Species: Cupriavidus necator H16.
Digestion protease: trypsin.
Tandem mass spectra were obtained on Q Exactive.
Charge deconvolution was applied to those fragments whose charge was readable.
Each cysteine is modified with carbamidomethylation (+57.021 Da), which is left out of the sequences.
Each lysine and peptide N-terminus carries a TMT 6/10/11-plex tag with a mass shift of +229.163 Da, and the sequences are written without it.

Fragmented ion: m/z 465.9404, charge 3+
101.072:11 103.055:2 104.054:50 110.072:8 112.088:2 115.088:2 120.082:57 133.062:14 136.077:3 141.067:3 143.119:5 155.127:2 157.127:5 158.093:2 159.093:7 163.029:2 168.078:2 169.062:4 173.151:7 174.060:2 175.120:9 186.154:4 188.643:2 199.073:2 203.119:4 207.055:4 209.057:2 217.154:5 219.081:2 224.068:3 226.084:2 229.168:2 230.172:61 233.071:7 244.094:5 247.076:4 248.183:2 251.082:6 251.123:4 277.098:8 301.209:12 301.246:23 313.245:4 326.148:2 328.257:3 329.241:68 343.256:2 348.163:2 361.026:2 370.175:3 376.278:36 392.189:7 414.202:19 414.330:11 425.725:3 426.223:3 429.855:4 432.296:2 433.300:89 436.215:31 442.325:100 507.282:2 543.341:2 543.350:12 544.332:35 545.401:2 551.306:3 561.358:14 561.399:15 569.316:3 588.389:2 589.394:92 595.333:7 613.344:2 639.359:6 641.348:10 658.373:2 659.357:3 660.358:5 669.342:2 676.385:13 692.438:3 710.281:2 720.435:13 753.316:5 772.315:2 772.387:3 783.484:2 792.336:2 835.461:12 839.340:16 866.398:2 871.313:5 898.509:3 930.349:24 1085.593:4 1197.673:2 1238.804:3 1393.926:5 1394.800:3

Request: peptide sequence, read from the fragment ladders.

A precursor at m/z 465.9404 with charge 3+ means a neutral mass of 1394.799 Da.

y ladder, starting at 19.018 for water plus a proton, read from the C-terminus:
y1 376.278: +357.260 = K(+229.16)
y2 433.300: +57.022 = G
y3 561.358: +128.058 = Q
y4 676.385: +115.027 = D
From the final y ion to the full peptide (MH+): 719.42 = a gap that this step does not resolve

b series from the N-terminal end, starting value H+ (1.007):
b1 329.241: +328.234 = V with the terminal +229.16
b2 442.325: +113.084 = L/I
b3 589.394: +147.069 = F
b4 720.435: +131.041 = M
b5 835.461: +115.026 = D
Going from the last b ion to the whole peptide (MH+ minus water): 542.34 = a gap that this step does not resolve

Peptide match VIFMDQGK; calc. mass 1394.800 Da. The masses do not tell L from I, so that choice is not read from the ladders.

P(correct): 99%
Peaks accounted for: 376.278 [y1] | 188.643 [y1++] | 433.300 [y2] | 217.154 [y2++] | 561.358 [y3] | 676.385 [y4] | 329.241 [b1] | 442.325 [b2] | 589.394 [b3] | 720.435 [b4] | 835.461 [b5] | 543.350 [y3-H2O] | 544.332 [y3-NH3] | 658.373 [y4-H2O] | 659.357 [y4-NH3] | 301.246 [a1] | 414.330 [a2] | 561.399 [a3] | 692.438 [a4] | 219.081 [internal-MD-CO] | 244.094 [internal-DQ] | 247.076 [internal-MD] | 101.072 [immonium Q] | 104.054 [immonium M] | 120.082 [immonium F] | 230.172 [tag ion]